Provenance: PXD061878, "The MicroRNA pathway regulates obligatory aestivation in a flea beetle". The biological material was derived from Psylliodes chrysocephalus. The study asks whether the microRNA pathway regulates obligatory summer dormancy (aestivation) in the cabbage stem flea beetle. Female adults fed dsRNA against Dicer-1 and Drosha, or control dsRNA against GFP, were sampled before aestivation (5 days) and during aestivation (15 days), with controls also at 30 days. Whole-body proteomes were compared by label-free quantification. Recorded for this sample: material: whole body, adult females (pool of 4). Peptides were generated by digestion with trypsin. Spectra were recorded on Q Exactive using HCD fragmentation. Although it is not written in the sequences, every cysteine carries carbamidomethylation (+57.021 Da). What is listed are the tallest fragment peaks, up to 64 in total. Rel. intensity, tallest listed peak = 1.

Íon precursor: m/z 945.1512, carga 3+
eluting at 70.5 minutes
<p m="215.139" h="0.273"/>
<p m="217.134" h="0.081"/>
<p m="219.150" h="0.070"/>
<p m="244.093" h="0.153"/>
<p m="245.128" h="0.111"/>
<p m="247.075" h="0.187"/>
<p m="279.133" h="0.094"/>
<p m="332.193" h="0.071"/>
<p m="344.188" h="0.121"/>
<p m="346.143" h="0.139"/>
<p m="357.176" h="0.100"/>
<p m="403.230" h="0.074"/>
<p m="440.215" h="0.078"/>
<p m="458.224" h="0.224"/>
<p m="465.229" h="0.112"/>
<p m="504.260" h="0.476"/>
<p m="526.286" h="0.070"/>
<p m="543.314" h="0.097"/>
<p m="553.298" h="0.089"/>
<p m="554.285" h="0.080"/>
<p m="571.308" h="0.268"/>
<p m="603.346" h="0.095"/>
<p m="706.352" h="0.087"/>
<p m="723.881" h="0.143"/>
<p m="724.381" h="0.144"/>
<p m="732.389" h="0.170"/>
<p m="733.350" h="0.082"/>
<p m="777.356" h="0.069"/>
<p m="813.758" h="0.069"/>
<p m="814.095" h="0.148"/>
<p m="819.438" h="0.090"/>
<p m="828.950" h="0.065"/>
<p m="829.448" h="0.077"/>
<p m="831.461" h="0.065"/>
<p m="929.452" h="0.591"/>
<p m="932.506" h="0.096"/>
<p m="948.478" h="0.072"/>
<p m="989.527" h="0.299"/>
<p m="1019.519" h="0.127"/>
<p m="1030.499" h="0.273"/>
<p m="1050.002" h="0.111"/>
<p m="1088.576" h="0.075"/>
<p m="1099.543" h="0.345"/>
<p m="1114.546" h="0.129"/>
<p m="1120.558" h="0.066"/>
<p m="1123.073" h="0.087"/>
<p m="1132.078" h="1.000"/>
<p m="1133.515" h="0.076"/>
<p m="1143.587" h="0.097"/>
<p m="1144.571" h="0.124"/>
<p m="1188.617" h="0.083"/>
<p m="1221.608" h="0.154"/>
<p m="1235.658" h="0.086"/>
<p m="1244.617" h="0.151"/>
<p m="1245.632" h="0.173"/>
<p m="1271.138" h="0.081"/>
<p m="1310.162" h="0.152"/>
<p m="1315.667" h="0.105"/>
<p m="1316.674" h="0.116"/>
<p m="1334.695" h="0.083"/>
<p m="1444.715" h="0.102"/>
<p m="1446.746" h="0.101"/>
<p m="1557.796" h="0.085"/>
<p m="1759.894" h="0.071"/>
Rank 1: TIENLPEGLTAHLEATLTPVNDPTMR
How sure: fairly confident, 90%
Modified residues: none
Elemental formula: C122H201N33O42S
Mass error: -0.3 ppm
Backbone bonds with an ion: 11 of 25
Source protein: Titin (PSYICH_LOCUS13344, A0A9P0D1M7)
Location: 1946-1971
Measured neutral mass: 2832.432 Da
Residues the ladder does not order: T1-I2, P6-H12, A15-T16, P19-D22, P23-R26
Peaks accounted for: 215.139 [b2]; 244.093 [internal EN]; 357.176 [internal IEN]; 440.215 [b4-18]; 458.224 [b4]; 465.229 [y8^2+]; 504.260 [y4]; 543.314 [a5]; 553.298 [b5-18]; 554.285 [b5-17]; 571.308 [b5]; 929.452 [y8]; 1030.499 [y9]; 1123.073 [y21-18^2+]; 1132.078 [y21^2+]; 1143.587 [y10]; 1188.617 [y22^2+]; 1245.632 [y23^2+]; 1310.162 [y24^2+]; 1315.667 [y12]; 1316.674 [y12 13C]; 1444.715 [y13]; 1557.796 [y14]